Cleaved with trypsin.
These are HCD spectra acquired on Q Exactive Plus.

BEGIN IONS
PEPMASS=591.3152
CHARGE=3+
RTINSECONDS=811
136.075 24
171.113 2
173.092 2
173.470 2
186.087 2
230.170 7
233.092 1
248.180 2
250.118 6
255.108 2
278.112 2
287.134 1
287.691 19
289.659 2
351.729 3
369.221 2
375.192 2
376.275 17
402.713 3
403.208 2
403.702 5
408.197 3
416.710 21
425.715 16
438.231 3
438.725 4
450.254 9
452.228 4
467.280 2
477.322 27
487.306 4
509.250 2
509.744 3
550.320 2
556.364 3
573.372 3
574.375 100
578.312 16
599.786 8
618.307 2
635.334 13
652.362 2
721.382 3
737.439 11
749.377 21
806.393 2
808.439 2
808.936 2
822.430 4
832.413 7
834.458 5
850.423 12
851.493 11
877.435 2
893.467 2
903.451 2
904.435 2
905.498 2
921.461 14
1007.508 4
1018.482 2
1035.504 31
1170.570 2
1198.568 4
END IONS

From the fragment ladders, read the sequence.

Neutral mass 1770.924 Da (precursor m/z 591.3152, 3+).

y series | from C-terminus | start H2O + H+ (19.018):
y1 376.275: +357.257 = K(+229.16)
y2 477.322: +101.047 = T
y3 574.375: +97.053 = P
y4 737.439: +163.064 = Y
Difference between MH+ and the last y ion: 1034.49 = residues left unassigned

The b-ion series, read from the N-terminus, with a start of 1.007 (one proton):
b2 450.254: +449.247 = a gap (could be G + Y, after taking off the terminal +229.16, in either order)
b3 578.312: +128.058 = Q
b4 635.334: +57.022 = G
b5 749.377: +114.043 = N
b6 850.423: +101.046 = T
b7 921.461: +71.038 = A
b8 1035.504: +114.043 = N
b9 1198.568: +163.064 = Y
From: last b ion; to: whole peptide (MH+ - H2O); difference: 555.35 = residues left unassigned

The steps fix <gap 449.247>QGNTANYPTK(+229.16), where a mass stands for residues that they leave open.

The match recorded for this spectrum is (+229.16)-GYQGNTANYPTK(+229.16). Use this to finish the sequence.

The gap of 449.247 is (+229.16)-GY, calculated 449.248.
Total: 1770.931 Da calculated, 1770.924 Da from the precursor.

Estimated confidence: 99%
Peak assignments: 136.075 = imm(Y), 173.092 = internal TA, 186.087 = internal QG, 230.170 = intact tag, 250.118 = internal NY-CO, 278.112 = internal NY, 287.134 = internal NTA, 287.691 = y3++, 369.221 = y4++, 376.275 = y1, 450.254 = b2, 477.322 = y2, 550.320 = a3, 556.364 = y3-H2O, 574.375 = y3, 578.312 = b3, 618.307 = b4-NH3, 635.334 = b4, 721.382 = a5, 737.439 = y4, 749.377 = b5, 822.430 = a6, 832.413 = b6-H2O, 834.458 = y5-NH3, 850.423 = b6, 893.467 = a7, 903.451 = b7-H2O, 904.435 = b7-NH3, 905.498 = y6-NH3, 921.461 = b7, 1007.508 = a8, 1018.482 = b8-NH3, 1035.504 = b8, 1170.570 = a9, 1198.568 = b9